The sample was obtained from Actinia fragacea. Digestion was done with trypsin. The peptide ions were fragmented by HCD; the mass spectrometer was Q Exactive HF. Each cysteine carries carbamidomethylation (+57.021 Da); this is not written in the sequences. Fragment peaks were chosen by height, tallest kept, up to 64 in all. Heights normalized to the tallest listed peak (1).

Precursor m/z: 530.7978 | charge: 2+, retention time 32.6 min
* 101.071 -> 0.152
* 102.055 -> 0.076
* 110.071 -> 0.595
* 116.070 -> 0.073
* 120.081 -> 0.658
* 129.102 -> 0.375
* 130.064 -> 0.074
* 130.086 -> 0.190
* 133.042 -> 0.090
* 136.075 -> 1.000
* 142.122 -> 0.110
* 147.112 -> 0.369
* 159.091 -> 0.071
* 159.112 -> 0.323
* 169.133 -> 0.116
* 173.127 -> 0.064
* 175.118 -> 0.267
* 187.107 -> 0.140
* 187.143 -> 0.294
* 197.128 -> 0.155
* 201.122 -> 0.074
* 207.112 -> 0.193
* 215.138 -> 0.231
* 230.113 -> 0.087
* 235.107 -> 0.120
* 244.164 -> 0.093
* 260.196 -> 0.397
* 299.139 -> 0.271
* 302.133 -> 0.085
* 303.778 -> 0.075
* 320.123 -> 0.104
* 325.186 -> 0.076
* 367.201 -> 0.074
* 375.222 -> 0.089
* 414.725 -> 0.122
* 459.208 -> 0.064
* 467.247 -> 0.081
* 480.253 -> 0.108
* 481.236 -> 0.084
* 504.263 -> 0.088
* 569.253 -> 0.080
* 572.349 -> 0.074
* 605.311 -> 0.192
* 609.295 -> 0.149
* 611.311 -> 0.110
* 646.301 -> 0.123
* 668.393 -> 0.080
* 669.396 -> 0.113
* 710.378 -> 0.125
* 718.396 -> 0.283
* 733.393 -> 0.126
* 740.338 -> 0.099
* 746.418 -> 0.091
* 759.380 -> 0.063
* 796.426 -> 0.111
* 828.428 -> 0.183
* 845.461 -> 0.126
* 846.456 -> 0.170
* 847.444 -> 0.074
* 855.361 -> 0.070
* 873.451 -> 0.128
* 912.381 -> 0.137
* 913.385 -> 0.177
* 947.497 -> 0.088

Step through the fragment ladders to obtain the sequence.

The neutral mass of the precursor (m/z 530.7978, 2+) is 1059.581 Da.

In the y series, reading runs from the C-terminus and begins at water plus a proton (19.018):
y1 147.112: +128.094 = K
y2 260.196: +113.084 = L/I
y3 375.222: +115.026 = D
y4 504.263: +129.041 = E
y5 605.311: +101.048 = T
y6 718.396: +113.085 = L/I
y7 846.456: +128.060 = Q
y8 947.497: +101.041 = T
Going from the last y ion to the whole peptide (MH+): 113.09 = L/I

The peptide assignment is LTQLTEDLK, for which the calculated mass is 1059.581 Da. Telling L from I takes more than these masses.

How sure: 99%
Peak assignments: y2 260.196; y1-H2O 129.102; y1 147.112; a2 187.143; y6 718.396; b2 215.138; y5 605.311; y1-NH3 130.086; y7 846.456; b2-H2O 197.128; imm Q 101.071; y7-H2O^2+ 414.725; y3 375.222; y8 947.497; y4 504.263; imm E 102.055; b3-H2O 325.186; LTED internal 459.208